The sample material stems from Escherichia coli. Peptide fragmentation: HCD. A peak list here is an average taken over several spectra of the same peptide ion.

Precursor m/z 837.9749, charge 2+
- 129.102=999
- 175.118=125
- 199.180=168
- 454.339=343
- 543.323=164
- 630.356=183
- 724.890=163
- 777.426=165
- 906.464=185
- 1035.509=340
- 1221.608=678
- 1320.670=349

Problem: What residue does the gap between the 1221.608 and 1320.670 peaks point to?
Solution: The difference is 99.062, which corresponds to valine (V), residue mass 99.068.

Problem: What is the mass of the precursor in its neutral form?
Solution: Subtract 1.00728 from the m/z and multiply the result by 2: 1673.935 Da.

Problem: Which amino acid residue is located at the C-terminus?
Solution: R = arginine.

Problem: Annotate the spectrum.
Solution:
y1: 175.118
a2: 199.180
b4: 454.339
y5: 543.323
y6: 630.356
y13^2+: 724.890
y7: 777.426
y8: 906.464
y9: 1035.509
y11: 1221.608
y12: 1320.670

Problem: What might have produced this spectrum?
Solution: ILKVSVEEFSPSIAR
Confidence: confident, 99%

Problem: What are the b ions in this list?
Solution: b4.

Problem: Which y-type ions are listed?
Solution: y1, y5, y6, y7, y8, y9, y11, y12 and y13.

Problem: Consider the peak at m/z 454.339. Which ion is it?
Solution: m/z 454.339 is identified as b4, representing the first 4 residues (ILKV), charge 1+.